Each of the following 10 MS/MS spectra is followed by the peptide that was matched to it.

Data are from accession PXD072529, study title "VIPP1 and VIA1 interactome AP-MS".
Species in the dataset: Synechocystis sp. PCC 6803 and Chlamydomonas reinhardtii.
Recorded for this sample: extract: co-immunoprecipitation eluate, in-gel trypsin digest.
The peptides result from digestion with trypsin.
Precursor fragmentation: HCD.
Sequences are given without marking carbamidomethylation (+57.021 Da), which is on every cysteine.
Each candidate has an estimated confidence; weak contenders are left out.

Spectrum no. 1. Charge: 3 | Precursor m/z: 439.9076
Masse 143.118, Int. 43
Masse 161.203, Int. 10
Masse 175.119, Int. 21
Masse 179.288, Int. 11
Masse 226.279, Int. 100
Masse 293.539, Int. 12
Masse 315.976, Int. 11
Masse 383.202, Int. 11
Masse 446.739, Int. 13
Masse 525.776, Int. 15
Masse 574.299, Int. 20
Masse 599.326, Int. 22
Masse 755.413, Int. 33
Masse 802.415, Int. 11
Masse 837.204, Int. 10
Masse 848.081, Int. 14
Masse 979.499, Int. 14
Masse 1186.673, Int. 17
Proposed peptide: GLPASHGVSLSHR, probability 0.99
Calculated monoisotopic mass: 1316.6949 Da
Precursor neutral mass: 1316.701 Da
Residues whose order the peaks leave open: G1-L2, G7-V8, S9-H12
Matched peaks: 143.118 (a2), 755.413 (y7), 599.326 (y5), 175.119 (y1), 574.299 (y11(2+)), 525.776 (y10(2+)), 979.499 (y9), 446.739 (y8(2+)), 383.202 (y11(3+))

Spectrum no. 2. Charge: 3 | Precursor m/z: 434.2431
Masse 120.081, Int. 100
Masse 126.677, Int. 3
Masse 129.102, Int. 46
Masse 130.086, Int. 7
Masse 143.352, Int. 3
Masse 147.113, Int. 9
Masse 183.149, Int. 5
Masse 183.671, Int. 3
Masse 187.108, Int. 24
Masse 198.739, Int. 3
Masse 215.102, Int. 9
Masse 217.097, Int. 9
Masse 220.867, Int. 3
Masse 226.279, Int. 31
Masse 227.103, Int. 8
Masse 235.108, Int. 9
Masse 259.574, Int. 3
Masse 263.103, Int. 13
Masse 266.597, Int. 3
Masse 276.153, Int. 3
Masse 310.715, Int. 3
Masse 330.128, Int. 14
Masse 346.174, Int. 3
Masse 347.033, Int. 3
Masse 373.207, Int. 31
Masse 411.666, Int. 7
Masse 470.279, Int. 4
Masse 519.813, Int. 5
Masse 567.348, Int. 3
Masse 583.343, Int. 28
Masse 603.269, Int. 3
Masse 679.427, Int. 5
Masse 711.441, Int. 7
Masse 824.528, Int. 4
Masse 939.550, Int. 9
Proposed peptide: FDVDIKPLPEK, probability 0.99
Calculated monoisotopic mass: 1299.7075 Da
Precursor neutral mass: 1299.707 Da
Residues whose order the peaks leave open: F1-D2, P7-L8
Matched peaks: 120.081 (imm(F)), 129.102 (y1-H2O), 373.207 (y3), 583.343 (y5), 187.108 (y3(2+)), 330.128 (int(DVD)), 263.103 (b2), 215.102 (int(DV)), 147.113 (y1), 939.550 (y8), 235.108 (a2), 227.103 (int(PE)), 130.086 (y1-NH3), 711.441 (y6), 519.813 (y9(2+)), 470.279 (y8(2+)), 824.528 (y7), 276.153 (y2)

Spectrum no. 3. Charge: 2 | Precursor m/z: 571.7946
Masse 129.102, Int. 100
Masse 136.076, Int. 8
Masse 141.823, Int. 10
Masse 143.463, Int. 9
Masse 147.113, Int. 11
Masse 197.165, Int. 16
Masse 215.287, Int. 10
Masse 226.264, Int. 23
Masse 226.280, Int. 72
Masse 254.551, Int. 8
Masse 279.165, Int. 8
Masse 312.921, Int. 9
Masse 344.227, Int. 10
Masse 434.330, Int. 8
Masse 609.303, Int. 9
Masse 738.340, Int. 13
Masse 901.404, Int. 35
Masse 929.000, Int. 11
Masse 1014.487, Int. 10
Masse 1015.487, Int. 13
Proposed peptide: KIYENFSNK, probability 0.99
Calculated monoisotopic mass: 1141.5768 Da
Precursor neutral mass: 1141.575 Da
Residues whose order the peaks leave open: N5-N8
Matched peaks: 129.102 (y1-H2O), 901.404 (y7), 1015.487 (y8 isotope), 738.340 (y6), 147.113 (y1), 1014.487 (y8), 609.303 (y5), 136.076 (imm(Y))

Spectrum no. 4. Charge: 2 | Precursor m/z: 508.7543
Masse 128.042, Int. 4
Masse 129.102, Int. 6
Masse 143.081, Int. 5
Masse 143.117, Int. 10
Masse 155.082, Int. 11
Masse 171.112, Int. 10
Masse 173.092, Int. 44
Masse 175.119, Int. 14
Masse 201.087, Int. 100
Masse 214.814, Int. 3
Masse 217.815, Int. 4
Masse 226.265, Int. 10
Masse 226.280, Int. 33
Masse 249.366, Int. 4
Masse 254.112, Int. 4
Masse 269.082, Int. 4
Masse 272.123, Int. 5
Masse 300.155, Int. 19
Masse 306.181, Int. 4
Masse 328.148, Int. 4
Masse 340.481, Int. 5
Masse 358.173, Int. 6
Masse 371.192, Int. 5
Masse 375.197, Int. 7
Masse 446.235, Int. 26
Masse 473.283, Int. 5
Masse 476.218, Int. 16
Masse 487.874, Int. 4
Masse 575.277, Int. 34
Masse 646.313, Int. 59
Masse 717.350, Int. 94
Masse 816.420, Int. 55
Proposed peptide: AEVAAEAAER, probability 0.99
Calculated monoisotopic mass: 1015.4934 Da
Precursor neutral mass: 1015.494 Da
Residues whose order the peaks leave open: A1-E2, A8-E9
Matched peaks: 201.087 (b2), 717.350 (y7), 646.313 (y6), 816.420 (y8), 173.092 (a2), 575.277 (y5), 446.235 (y4), 300.155 (b3), 175.119 (y1), 171.112 (int(VA)), 143.117 (int(VA-CO)), 375.197 (y3), 358.173 (y3-NH3), 143.081 (int(AA)), 272.123 (int(AAE)), 371.192 (b4), 254.112 (int(AAE-H2O))

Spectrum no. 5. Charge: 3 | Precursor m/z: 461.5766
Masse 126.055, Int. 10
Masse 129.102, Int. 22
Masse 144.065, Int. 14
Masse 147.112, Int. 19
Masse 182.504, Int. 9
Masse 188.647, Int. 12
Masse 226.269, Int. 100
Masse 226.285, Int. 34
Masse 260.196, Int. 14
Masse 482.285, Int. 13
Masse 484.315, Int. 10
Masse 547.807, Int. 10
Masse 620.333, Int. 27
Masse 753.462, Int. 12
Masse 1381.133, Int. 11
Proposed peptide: [Acetyl]-TEEEVDKHILK, probability 0.90
Calculated monoisotopic mass: 1381.7089 Da
Precursor neutral mass: 1381.708 Da
Residues whose order the peaks leave open: E2-V5, D6-I9
Matched peaks: 620.333 (y10(2+)), 129.102 (y1-H2O), 147.112 (y1), 260.196 (y2), 144.065 (b1), 482.285 (y8-H2O(2+)), 753.462 (y6)

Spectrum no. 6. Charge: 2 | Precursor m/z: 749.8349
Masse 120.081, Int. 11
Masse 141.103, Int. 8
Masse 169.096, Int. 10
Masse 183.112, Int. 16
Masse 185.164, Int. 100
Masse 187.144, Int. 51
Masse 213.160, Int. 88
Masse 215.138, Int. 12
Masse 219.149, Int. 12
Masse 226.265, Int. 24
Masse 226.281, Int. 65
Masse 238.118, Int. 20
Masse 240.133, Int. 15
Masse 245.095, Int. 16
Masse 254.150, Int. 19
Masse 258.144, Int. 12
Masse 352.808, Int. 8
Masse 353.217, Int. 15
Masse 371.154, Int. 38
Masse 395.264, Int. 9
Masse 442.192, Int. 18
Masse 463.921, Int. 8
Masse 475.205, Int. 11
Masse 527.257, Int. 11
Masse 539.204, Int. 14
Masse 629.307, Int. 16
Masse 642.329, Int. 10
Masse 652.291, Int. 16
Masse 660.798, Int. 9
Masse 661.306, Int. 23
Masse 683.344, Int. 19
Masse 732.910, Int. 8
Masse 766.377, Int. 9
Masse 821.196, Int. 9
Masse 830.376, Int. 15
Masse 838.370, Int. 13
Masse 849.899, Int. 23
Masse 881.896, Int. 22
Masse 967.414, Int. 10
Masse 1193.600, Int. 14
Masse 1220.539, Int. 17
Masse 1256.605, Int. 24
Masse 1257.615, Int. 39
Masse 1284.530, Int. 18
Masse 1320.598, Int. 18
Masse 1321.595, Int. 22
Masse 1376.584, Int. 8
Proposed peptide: TLSETEWIGM[Oxidation]CR, probability 0.90
Calculated monoisotopic mass: 1497.6592 Da
Precursor neutral mass: 1497.655 Da
Residues whose order the peaks leave open: T1-L2, S3-T5, G9-R12
Matched peaks: 187.144 (a2), 661.306 (b6), 1284.530 (y10), 1220.539 (y10-CH4SO), 652.291 (y5), 539.204 (y4), 838.370 (y6), 215.138 (b2), 475.205 (y7-H2O(2+)), 967.414 (y7)

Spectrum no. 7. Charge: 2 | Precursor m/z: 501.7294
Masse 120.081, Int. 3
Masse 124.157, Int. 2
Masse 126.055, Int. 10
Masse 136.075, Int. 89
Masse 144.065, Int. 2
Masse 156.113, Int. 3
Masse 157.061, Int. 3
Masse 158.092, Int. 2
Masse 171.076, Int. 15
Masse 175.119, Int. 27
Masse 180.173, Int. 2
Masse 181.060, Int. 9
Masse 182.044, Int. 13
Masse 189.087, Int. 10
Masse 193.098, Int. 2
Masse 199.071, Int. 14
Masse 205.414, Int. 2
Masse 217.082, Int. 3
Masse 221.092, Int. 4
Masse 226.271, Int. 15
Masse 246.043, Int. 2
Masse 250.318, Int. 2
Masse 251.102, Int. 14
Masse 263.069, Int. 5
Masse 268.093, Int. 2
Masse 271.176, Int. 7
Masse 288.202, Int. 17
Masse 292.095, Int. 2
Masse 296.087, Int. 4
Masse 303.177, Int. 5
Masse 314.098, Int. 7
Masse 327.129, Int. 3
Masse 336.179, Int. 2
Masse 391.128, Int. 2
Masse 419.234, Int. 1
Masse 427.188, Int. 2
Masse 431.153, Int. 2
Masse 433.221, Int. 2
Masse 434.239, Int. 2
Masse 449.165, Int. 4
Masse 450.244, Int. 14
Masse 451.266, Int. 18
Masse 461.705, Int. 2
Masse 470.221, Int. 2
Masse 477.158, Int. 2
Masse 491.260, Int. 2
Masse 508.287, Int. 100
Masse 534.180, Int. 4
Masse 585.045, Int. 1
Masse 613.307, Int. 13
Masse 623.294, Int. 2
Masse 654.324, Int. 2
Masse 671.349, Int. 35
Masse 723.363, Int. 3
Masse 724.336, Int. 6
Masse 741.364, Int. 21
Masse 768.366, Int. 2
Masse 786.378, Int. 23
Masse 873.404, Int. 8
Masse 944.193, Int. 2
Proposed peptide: ESDYGYIR, probability 0.99
Calculated monoisotopic mass: 1001.4454 Da
Precursor neutral mass: 1001.444 Da
Residues whose order the peaks leave open: none
Matched peaks: 508.287 (y4), 136.075 (imm(Y)), 671.349 (y5), 175.119 (y1), 786.378 (y6), 451.266 (y3), 288.202 (y2), 199.071 (b2-H2O), 189.087 (a2), 873.404 (y7), 271.176 (y2-NH3), 314.098 (b3-H2O), 221.092 (int(YG)), 534.180 (b5-H2O), 217.082 (b2), 654.324 (y5-NH3), 158.092 (y1-NH3), 768.366 (y6-H2O), 477.158 (b4-H2O), 491.260 (y4-NH3), 434.239 (y3-NH3), 193.098 (int(YG-CO)), 336.179 (y5(2+))

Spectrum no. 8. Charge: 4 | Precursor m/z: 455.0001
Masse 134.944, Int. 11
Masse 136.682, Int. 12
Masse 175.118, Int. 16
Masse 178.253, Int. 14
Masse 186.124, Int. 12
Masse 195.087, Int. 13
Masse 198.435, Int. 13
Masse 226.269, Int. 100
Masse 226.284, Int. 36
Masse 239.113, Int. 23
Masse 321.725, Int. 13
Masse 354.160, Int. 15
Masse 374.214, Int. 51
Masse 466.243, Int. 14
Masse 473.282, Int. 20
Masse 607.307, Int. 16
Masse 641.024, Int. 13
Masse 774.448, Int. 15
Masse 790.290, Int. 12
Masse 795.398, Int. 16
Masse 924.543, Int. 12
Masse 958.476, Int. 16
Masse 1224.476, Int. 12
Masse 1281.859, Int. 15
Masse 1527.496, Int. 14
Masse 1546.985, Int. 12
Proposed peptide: THNLLNVNHSTLVAQR, probability 0.90
Calculated monoisotopic mass: 1815.9704 Da
Precursor neutral mass: 1815.971 Da
Residues whose order the peaks leave open: T1-H2, N3-L4, L5-H9, S10-L12, A14-Q15
Matched peaks: 374.214 (y3), 239.113 (b2), 473.282 (y4), 607.307 (b11-H2O(2+)), 175.118 (y1), 774.448 (y7), 466.243 (b4)

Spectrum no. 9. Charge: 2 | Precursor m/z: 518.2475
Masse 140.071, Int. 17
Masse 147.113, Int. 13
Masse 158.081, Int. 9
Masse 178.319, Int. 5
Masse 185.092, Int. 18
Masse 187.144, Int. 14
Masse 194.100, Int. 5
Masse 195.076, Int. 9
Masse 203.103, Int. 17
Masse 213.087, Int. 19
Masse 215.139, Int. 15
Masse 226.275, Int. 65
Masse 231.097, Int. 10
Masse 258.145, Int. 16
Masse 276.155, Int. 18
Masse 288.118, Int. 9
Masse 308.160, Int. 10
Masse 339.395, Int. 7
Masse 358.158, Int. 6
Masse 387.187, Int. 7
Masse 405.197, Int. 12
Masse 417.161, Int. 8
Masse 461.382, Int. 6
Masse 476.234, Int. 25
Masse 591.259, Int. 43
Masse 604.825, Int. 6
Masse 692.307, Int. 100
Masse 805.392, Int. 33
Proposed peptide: ETLTDAEEK, probability 0.99
Calculated monoisotopic mass: 1034.4768 Da
Precursor neutral mass: 1034.480 Da
Residues whose order the peaks leave open: E1-T2
Matched peaks: 692.307 (y6), 591.259 (y5), 805.392 (y7), 476.234 (y4), 213.087 (b2-H2O), 276.155 (y2), 203.103 (a2), 258.145 (y2-H2O), 215.139 (int(TL)), 187.144 (int(TL-CO)), 147.113 (y1), 405.197 (y3), 231.097 (b2), 288.118 (int(TDA)), 417.161 (int(TDAE)), 387.187 (y3-H2O)

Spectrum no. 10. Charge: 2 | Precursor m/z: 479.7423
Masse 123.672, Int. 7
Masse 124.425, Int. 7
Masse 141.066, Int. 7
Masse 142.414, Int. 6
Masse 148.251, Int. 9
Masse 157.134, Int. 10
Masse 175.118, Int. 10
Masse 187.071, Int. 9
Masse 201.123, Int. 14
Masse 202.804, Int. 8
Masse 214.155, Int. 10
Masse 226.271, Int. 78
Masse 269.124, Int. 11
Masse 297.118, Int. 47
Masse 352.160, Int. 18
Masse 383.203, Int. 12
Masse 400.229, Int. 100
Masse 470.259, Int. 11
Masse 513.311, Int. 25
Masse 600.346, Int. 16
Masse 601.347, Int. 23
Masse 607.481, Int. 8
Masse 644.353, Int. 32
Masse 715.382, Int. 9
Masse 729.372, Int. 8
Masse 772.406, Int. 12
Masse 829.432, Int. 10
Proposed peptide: EGGAMIPQR, probability 0.99
Calculated monoisotopic mass: 957.4702 Da
Precursor neutral mass: 957.470 Da
Residues whose order the peaks leave open: G3-A4, P7-Q8
Matched peaks: 400.229 (y3), 297.118 (b4-H2O), 644.353 (y5), 513.311 (y4), 772.406 (y7), 383.203 (y3-NH3), 829.432 (y8), 175.118 (y1), 187.071 (b2)